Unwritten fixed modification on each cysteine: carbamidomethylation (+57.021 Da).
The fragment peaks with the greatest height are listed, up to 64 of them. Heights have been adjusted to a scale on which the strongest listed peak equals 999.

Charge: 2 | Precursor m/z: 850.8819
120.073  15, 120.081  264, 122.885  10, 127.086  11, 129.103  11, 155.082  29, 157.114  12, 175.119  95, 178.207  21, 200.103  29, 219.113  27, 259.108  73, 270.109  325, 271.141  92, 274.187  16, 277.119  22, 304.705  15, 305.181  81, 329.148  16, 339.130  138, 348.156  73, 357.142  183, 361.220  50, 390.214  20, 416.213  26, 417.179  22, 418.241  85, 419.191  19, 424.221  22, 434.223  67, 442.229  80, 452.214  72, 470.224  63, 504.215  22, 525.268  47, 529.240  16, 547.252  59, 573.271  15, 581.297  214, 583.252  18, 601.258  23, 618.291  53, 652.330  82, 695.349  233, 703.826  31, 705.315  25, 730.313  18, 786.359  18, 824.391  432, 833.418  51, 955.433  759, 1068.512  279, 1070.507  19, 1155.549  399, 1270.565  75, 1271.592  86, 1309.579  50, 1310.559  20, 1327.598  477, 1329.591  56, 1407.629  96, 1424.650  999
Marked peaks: 1424.65 y13, 955.43 y8, 1327.60 y12, 824.39 y7, 1155.55 y10, 270.11 PGD internal, 1068.51 y9, 120.08 Imm-F, 695.35 y6, 357.14 PGDS internal, 1407.63 y13-NH3, 175.12 y1, 418.24 y4, 1270.57 y11, 259.11 b2-H2O, 470.22 PGDSL internal, 361.22 y3, 1309.58 y12-H2O, 703.83 y13-H2O^2+, 155.08 PG internal, 277.12 b2, 417.18 FPGD internal, 1310.56 y12-NH3, 786.36 y14^2+, 274.19 y2, 127.09 PG-CO internal
Call: (ac)-SFPGDSLMENYGSVR
Confidence: 99%
Other contenders: none close
PTMs: acetylation on the N-terminus
Error: -1.1 ppm
Cleavages seen: 13 of 14
Protein: Cationic amino acid transporter 2-like (LOC113498606, A0A7E5W1I7)
Residues: 2-16
Neutral mass: 1699.749 Da

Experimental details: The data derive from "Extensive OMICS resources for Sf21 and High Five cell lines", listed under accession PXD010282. The study's record names Spodoptera frugiperda and Trichoplusia ni. Recorded for this sample: strain: High Five; material: cells; extract: tryptic peptides, high pH reversed-phase prefractionated; method: MaxQuant Andromeda peak list, HCD FTMS. For digestion, trypsin was used. Charge deconvolution was applied to those fragments whose charge was readable.